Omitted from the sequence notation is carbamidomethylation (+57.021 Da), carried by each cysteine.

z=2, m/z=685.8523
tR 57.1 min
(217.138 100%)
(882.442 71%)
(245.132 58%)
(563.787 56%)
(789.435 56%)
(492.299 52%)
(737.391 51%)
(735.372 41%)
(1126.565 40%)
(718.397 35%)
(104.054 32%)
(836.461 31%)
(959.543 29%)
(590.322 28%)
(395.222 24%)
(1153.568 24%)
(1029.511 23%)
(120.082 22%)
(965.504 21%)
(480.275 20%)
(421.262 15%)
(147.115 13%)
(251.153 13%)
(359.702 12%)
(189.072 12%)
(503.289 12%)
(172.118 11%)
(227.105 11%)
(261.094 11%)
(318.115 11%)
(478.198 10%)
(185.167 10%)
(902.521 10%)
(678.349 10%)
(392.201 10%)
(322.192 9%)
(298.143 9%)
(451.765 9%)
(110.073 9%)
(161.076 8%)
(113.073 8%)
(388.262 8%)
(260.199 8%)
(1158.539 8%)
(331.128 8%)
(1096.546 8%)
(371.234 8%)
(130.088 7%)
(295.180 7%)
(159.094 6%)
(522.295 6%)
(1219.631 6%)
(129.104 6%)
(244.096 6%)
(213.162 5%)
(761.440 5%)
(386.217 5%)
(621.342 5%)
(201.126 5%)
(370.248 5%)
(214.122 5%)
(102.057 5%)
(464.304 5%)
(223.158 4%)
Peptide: MIPFFGSSELSR
Conf.: 0.90
Other contenders: none found
Mods: none
Elemental formula: C62H95N15O18S
Precursor mass error: +14.6 ppm
Explained intensity: 40%
Bonds covered: 5 of 11
Species: Carnobacterium maltaromaticum
Ion assignments: E immonium (102.057); M immonium (104.054); F immonium (120.082); a2 (217.138); b2 (245.132); PFF internal (392.201); y10^2 (563.787); y6 (678.349); y7 (735.372); y8 (882.442); y9 (1029.511); y10 (1126.565)
Looks chimeric with: HLAVAPEALGMEVFSDQIK (3+), giving y1 (147.115); b2 (251.153); y2 (260.199); b3 (322.192); y3 (388.262); b4 (421.262); b5 (492.299); y4 (503.289); y5 (590.322); b7 (718.397); y6 (737.391); b8 (789.435); y7 (836.461); b9 (902.521); b10 (959.543); y8 (965.504); y9 (1096.546); y10 (1153.568); b12 (1219.631)

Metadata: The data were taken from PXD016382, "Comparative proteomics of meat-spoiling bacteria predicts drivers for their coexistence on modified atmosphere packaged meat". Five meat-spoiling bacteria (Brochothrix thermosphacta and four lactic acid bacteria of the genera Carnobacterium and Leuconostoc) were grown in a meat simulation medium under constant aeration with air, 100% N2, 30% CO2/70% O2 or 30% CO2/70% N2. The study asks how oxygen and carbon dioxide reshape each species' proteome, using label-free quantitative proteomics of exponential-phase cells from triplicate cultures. The sample: material: bacterial cells; medium: meat simulation medium; time: exponential growth phase. Digestion was done with trypsin. The mass spectrometer used was Q Exactive HF-X, with HCD as the fragmentation method.